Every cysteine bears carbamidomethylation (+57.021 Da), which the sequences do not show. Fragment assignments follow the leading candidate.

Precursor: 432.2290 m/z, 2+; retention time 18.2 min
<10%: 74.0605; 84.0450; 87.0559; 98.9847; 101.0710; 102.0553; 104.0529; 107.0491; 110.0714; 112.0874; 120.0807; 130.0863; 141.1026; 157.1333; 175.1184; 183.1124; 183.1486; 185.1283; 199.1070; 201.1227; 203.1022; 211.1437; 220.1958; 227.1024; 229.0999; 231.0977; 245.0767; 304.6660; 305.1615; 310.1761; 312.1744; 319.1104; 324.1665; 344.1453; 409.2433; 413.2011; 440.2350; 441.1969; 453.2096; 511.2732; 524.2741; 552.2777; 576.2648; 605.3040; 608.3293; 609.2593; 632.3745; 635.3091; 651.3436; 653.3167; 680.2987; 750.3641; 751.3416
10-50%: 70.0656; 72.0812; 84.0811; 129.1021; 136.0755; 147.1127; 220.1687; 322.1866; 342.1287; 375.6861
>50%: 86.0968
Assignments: [(147.1127, "y1"), (310.1761, "y2"), (409.2433, "y3"), (524.2741, "y4"), (653.3167, "y5"), (750.3641, "y6"), (375.6861, "y6(2+)"), (211.1437, "b2"), (129.1021, "y1-18"), (130.0863, "y1-17"), (635.3091, "y5-18"), (183.1486, "a2"), (199.1070, "internal PE-28"), (227.1024, "internal PE"), (245.0767, "internal ED"), (342.1287, "internal PED"), (344.1453, "internal EDV"), (441.1969, "internal PEDV"), (70.0656, "immonium P"), (72.0812, "immonium V"), (84.0450, "immonium E-18"), (84.0811, "immonium K-17"), (86.0968, "immonium L/I"), (102.0553, "immonium E"), (136.0755, "immonium Y")]
ID: LPEDVYK (confident, 99%)
Mods: none; Elemental formula: C40H62N8O13; Monoisotopic mass: 862.4436 Da; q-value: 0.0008; Protein match: 26S proteasome regulatory subunit RPN1, putative (PF3D7_0205900, O96153); Protein positions: 356-362

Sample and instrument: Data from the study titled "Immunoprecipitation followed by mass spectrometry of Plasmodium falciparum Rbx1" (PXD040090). The biological material was derived from Plasmodium falciparum 3D7. Recorded for this sample: treatment: Myc-Trap immunoprecipitation; extract: anti-Myc immunoprecipitate eluate. The protease here was trypsin. The measurements used Q Exactive HF as the mass spectrometer and HCD for fragmentation.